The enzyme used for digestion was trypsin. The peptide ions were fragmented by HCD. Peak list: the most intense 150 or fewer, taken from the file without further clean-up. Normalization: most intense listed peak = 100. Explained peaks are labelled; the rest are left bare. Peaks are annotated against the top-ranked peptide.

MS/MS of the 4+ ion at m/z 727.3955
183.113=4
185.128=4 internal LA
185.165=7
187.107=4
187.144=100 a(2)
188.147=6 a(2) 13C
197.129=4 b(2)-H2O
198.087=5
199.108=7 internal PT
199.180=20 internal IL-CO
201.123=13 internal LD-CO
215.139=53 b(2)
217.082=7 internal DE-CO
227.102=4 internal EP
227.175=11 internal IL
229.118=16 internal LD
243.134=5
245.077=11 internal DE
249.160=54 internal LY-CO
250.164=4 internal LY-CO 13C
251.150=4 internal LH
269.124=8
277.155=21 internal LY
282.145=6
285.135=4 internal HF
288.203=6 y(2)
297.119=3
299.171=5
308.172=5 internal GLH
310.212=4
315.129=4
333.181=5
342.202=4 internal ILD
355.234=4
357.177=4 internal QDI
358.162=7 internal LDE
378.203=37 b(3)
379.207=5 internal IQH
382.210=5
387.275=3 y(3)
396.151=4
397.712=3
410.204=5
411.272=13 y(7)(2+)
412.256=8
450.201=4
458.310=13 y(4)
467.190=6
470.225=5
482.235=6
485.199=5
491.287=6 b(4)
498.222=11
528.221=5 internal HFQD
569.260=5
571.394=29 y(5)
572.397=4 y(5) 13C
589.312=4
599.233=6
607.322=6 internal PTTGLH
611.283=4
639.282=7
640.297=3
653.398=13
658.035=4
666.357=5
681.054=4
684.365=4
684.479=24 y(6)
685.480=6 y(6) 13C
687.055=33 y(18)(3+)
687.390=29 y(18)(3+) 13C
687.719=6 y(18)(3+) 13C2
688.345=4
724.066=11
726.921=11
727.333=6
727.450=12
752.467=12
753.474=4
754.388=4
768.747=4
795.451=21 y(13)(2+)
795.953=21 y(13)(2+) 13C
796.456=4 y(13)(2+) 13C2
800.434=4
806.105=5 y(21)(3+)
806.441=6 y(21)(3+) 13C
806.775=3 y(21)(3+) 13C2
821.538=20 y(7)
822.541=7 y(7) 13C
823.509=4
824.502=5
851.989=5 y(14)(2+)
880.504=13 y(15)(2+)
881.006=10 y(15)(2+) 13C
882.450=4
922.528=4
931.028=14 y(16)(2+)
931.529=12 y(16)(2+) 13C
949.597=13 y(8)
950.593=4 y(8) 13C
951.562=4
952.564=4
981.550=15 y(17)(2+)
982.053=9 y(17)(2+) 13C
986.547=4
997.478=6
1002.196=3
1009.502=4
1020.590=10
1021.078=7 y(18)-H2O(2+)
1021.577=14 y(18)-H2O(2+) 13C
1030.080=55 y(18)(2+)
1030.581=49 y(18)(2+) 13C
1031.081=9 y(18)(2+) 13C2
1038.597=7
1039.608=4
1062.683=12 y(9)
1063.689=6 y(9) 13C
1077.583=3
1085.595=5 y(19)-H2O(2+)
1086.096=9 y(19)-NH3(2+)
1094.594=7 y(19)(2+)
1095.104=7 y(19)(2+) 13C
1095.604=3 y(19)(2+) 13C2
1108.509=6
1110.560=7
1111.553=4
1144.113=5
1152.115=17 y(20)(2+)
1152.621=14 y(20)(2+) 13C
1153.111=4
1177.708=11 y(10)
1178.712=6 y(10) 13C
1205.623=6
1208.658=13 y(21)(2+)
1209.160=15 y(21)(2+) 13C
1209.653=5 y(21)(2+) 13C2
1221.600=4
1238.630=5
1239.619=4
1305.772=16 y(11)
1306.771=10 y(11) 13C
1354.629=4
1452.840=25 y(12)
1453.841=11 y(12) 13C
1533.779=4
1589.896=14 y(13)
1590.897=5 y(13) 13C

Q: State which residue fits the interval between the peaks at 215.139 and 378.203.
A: A residue mass of 163.063, that of tyrosine (Y), matches the observed gap of 163.064.

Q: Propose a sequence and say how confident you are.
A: TLYILDEPTTGLHFQDIQHLLAVLR (90%)

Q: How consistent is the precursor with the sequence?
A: Taking 727.3998 as the calculated m/z, the error equals -5.9 ppm.

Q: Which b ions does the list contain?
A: b2, b3 and b4.

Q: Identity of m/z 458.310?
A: The ion y(4) accounts for m/z 458.310: the last 4 residues (AVLR), charge 1+.

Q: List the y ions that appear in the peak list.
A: y2, y3, y4, y5, y6, y7, y8, y9, y10, y11, y12, y13, y14, y15, y16, y17, y18, y19, y20 and y21.